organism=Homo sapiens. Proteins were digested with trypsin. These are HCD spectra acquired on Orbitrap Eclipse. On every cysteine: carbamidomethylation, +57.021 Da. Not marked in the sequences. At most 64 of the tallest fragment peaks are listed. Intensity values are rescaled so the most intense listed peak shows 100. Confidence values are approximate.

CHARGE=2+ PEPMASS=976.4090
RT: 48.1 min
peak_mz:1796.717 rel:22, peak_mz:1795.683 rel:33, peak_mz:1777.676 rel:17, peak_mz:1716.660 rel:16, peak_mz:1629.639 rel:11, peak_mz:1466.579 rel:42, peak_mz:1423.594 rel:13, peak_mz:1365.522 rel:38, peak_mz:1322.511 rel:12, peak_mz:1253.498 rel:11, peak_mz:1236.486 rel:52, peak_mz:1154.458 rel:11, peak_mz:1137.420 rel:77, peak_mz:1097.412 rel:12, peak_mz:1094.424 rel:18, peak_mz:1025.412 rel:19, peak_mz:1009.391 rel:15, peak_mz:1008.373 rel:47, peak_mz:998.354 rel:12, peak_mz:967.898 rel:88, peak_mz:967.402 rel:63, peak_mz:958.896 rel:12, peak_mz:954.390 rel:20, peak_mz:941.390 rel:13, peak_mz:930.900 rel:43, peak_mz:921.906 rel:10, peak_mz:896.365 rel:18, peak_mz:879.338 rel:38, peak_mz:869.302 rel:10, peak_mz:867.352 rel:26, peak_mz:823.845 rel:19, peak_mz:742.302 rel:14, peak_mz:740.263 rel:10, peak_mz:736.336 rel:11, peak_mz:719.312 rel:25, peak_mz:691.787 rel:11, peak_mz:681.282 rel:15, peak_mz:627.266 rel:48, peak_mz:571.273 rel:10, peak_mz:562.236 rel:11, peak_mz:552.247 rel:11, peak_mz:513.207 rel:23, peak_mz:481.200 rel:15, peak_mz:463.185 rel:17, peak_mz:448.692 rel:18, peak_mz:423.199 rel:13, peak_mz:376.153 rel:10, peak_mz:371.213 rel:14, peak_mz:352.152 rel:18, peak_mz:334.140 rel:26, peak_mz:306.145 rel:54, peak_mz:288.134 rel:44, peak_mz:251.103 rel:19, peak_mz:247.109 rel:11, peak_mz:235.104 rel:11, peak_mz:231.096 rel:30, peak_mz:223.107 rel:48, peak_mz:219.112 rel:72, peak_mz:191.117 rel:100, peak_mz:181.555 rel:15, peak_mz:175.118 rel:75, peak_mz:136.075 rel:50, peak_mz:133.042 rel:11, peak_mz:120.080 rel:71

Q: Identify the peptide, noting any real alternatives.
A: AFSYTEVEECGCMGRR (prob. 99%)

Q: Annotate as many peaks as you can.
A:
- 120.080: Imm-F
- 133.042: Imm-C(cam)
- 136.075: Imm-Y
- 175.118: y1
- 191.117: a2
- 219.112: b2
- 223.107: internal SY-CO
- 231.096: internal TE
- 251.103: internal SY
- 288.134: b3-H2O
- 306.145: b3
- 334.140: internal SYT-H2O
- 352.152: internal SYT
- 371.213: y3-NH3
- 513.207: y8²⁺
- 552.247: b5-H2O
- 627.266: y10²⁺
- 681.282: b6-H2O
- 691.787: y11²⁺
- 719.312: y6-NH3
- 736.336: y6
- 742.302: y12²⁺
- 823.845: y13²⁺
- 867.352: y14²⁺
- 879.338: y7-NH3
- 896.365: y7
- 967.402: p-H2O²⁺
- 967.898: p-NH3²⁺
- 1008.373: y8-NH3
- 1025.412: y8
- 1137.420: y9-NH3
- 1154.458: y9
- 1236.486: y10-NH3
- 1253.498: y10
- 1365.522: y11-NH3
- 1466.579: y12-NH3
- 1629.639: y13-NH3
- 1716.660: y14-NH3
- 1777.676: b15

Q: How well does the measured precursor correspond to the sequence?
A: The error is +0.6 ppm relative to the theoretical m/z of 976.4084.

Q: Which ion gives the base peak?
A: Ion a2 is the peak at m/z 191.117: the first 2 residues (AF), charge 1+, minus CO.

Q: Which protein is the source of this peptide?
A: Mucin-5AC (MUC5AC, P98088), residues 5603 to 5618.